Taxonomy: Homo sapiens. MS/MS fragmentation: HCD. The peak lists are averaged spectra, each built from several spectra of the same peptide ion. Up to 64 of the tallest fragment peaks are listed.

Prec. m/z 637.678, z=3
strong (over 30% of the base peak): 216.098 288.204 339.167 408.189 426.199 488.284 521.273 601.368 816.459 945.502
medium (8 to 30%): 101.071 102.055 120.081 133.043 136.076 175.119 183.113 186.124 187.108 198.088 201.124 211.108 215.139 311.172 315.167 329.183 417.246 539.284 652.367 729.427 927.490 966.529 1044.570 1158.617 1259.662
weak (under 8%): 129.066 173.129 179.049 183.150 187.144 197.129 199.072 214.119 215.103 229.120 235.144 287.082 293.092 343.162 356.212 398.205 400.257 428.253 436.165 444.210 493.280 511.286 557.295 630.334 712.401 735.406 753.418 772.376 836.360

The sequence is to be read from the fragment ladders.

Precursor (3+) at m/z 637.678: neutral mass 1910.012 Da.

y ions read from the C-terminal end; the starting point is water plus a proton (19.018):
y1 175.119: +156.101 = R
y2 288.204: +113.085 = L/I
y3 417.246: +129.042 = E
y4 488.284: +71.038 = A
y5 601.368: +113.084 = L/I
y6 729.427: +128.059 = Q
y7 816.459: +87.032 = S
y8 945.502: +129.043 = E
y9 1044.570: +99.068 = V
y10 1158.617: +114.047 = N
y11 1259.662: +101.045 = T
From the last y ion to the intact peptide (MH+): 651.36 = an unread stretch

With a proton (1.007) as the starting point, the b ladder from the N-terminus reads:
b 211.108: +210.101 = an unread stretch
b 339.167: +128.059 = Q
b 426.199: +87.032 = S
b 539.284: +113.085 = L/I
b 652.367: +113.083 = L/I
b 753.418: +101.051 = T
b 966.529: +213.111 = a gap, perhaps G + R, or N + V

That gives {210.101}QSLLTNVESQLAELR; these steps do not settle the rest. I and L are not distinguished.

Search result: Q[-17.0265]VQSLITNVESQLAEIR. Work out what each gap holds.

The gap of 210.101 is Q[-17.0265]V, calculated 210.100.
Peptide mass: 1910.011 Da (calculated).

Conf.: firm, 99%
What each peak is:
y1+ +R 175.119
y2+ +I 288.204
y3+ +E 417.246
y4+ +A 488.284
y5+ +L 601.368
y6+ +Q 729.427
y7+ +S 816.459
y8+ +E 945.502
y9+ +V 1044.570
y10+ +N 1158.617
y11+ +T 1259.662
y11++ 630.334
b2+ +Q[-17.0265]V 211.108
b3+ +Q 339.167
b4+ +S 426.199
b5+ +L 539.284
b6+ +I 652.367
b7+ +T 753.418
b9+ +NV 966.529
y6-NH3+ 712.401
y6-H2O++ 356.212
y8-H2O+ 927.490
b4-H2O+ 408.189
b5-H2O+ 521.273
b7-H2O+ 735.406
a2+ 183.113
a3+ 311.172
a4+ 398.205
a5+ 511.286
SL-CO internal 173.129
NV-CO internal 186.124
IT-CO internal 187.144
IT-H2O internal 197.129
QS-H2O internal 198.088
SL internal 201.124
NV internal 214.119
IT internal 215.139
QS internal 216.098
VE internal 229.120
VQS internal 315.167
QSL internal 329.183
NVE internal 343.162
VQSL internal 428.253
TNVE internal 444.210
immonium Q 101.071
immonium E 102.055